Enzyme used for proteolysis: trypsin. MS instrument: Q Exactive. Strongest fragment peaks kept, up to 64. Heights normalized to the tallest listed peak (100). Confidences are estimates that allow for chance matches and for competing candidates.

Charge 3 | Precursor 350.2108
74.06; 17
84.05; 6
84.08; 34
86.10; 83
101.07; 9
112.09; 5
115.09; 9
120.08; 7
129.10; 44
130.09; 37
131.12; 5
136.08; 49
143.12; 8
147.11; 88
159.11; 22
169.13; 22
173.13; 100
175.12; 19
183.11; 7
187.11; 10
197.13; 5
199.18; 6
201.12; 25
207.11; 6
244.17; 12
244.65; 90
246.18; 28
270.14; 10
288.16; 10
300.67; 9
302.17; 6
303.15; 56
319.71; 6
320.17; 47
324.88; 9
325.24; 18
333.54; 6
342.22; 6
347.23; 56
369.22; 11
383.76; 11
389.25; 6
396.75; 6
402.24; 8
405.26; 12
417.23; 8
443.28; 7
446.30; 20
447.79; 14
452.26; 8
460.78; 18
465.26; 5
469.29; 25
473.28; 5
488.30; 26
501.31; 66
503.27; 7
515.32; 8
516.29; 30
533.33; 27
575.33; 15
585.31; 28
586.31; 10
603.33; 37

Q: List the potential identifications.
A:
#1 YRPVSVTVK [confident]

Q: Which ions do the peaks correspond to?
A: y1 2+ at 74.06; imm(K-NH3) at 84.08; imm(R-NH3) at 112.09; y1-H2O at 129.10; y1-NH3 at 130.09; imm(Y) at 136.08; y1 at 147.11; y2 at 246.18; int SVT-H2O at 270.14; int SVT at 288.16; b5 2+ at 302.17; b2-NH3 at 303.15; b2 at 320.17; y3 at 347.23; b3 at 417.23; y8 2+ at 443.28; y4 at 446.30; a4 at 488.30; y5-H2O at 515.32; b4 at 516.29; y5 at 533.33; a5 at 575.33; b5-H2O at 585.31; b5 at 603.33

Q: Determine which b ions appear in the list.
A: b2, b3, b4 and b5.

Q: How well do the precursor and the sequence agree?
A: From the calculated m/z, 350.2098, an error of +2.8 ppm follows.

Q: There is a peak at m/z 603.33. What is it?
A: The identity of the m/z 603.33 peak is b5: the first 5 residues (YRPVS), charge 1+.

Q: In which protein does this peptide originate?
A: Uncharacterized protein (WJ68_12350, A0A106QUA6, Burkholderia ubonensis), residues 178 to 186.